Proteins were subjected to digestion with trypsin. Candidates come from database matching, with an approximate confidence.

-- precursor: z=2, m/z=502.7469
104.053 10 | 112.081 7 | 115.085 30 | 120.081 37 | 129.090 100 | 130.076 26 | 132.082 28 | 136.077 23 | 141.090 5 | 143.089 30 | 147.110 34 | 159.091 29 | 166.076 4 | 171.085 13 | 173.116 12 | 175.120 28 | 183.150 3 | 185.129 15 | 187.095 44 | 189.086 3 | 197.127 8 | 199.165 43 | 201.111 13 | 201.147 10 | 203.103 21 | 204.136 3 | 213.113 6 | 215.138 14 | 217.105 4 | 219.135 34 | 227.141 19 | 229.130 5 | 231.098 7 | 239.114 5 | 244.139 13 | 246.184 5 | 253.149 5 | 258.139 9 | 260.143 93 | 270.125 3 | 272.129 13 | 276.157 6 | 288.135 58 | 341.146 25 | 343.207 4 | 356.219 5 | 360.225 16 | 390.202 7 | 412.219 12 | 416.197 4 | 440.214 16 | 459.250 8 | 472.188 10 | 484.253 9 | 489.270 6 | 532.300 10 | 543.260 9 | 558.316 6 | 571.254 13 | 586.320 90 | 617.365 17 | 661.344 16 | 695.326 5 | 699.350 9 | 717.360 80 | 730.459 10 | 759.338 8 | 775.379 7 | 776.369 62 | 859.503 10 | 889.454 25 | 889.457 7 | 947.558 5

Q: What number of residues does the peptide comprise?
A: It contains 8 residues.

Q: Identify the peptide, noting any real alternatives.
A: TWMPENVK
ID confidence: high

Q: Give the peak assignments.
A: 260.143 [a(2)]; 586.320 [y(5)]; 717.360 [y(6)]; 288.135 [b(2)]; 147.110 [y(1)]; 159.091 [Imm-W]; 341.146 [PEN internal]; 360.225 [y(3)]; 440.214 [PENV internal]; 472.188 [MPEN internal]; 104.053 [Imm-M]; 699.350 [y(6)-H2O]; 489.270 [y(4)]; 246.184 [y(2)]; 270.125 [b(2)-H2O]

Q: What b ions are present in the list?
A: b2.